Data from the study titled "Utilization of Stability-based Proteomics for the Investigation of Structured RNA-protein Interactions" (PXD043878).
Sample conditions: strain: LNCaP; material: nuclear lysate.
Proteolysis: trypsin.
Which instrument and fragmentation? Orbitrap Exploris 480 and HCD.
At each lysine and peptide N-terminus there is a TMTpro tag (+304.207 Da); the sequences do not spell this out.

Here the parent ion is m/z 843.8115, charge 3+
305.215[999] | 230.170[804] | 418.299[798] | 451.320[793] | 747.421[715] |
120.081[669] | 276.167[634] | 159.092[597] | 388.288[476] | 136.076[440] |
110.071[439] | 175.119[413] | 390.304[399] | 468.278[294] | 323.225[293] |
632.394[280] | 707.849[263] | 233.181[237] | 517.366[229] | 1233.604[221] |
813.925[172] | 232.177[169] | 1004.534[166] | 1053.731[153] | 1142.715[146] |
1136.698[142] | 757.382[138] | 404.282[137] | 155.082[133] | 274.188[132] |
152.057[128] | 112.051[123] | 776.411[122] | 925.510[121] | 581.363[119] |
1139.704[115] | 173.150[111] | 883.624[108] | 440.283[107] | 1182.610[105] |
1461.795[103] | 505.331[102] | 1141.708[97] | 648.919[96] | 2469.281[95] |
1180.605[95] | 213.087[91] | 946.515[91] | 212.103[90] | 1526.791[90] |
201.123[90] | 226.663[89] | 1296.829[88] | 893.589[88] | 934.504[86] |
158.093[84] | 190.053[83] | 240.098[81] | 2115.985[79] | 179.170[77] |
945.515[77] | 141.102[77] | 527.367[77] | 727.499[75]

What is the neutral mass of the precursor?
Result 2528.413 Da; calc: (m/z − 1.00728) × 3.

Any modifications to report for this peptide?
No modifications to list.

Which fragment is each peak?
451.32 is y1 +K, 883.62 is y2 +K, 1053.73 is y4 +GL, 527.37 is y4++, 1296.83 is y6 +GW, 648.92 is y6++, 418.30 is b1 +I, 517.37 is b2 +V, 632.39 is b3 +D, 747.42 is b4 +D, 1004.53 is b6 +WA, 1233.60 is b8 +ND, 390.30 is a1, 159.09 is imm(W), 305.22 is cleaved tag

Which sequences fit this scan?
IVDDWANDGWGLKK (99%)